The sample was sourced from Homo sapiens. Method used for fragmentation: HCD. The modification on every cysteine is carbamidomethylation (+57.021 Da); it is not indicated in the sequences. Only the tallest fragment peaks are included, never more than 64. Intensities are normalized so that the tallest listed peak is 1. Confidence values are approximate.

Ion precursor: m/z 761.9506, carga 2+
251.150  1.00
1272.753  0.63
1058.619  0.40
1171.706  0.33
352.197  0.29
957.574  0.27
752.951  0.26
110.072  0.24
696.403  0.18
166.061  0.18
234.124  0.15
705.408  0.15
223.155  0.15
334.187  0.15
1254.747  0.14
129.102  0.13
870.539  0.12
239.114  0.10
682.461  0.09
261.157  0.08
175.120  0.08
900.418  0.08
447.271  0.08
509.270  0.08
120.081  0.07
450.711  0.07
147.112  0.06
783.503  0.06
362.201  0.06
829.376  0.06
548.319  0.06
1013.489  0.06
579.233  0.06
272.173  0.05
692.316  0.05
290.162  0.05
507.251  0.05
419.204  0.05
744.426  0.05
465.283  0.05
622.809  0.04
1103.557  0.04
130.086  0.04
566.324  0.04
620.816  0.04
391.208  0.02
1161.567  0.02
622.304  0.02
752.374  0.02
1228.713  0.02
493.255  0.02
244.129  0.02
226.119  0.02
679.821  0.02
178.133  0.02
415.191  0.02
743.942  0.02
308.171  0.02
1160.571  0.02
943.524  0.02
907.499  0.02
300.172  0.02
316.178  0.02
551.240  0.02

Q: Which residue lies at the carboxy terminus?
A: Arginine (R)

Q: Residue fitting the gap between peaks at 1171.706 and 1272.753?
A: The gap amounts to 101.047; the matching residue is threonine (T) at residue mass 101.048.

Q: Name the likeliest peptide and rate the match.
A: LHTLTSSTPVVLVR - 0.99

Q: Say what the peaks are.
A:
175.120	y1
682.461	y6
783.503	y7
870.539	y8
957.574	y9
1058.619	y10
1171.706	y11
1272.753	y12
705.408	y13++
251.150	b2
352.197	b3
465.283	b4
566.324	b5
1254.747	y12-H2O
696.403	y13-H2O++
334.187	b3-H2O
447.271	b4-H2O
548.319	b5-H2O
223.155	a2
752.951	precursor-H2O++
239.114	int HT
110.072	Imm-H

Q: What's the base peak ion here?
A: The peak at m/z 251.150 is assigned to b2, which represents the first 2 residues (LH), charge 1+.

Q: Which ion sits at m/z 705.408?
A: The m/z 705.408 peak is y13++, meaning the last 13 residues (HTLTSSTPVVLVR), charge 2+.

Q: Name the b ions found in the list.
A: b2, b3, b4 and b5.

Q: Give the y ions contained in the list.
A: y1, y6, y7, y8, y9, y10, y11, y12 and y13.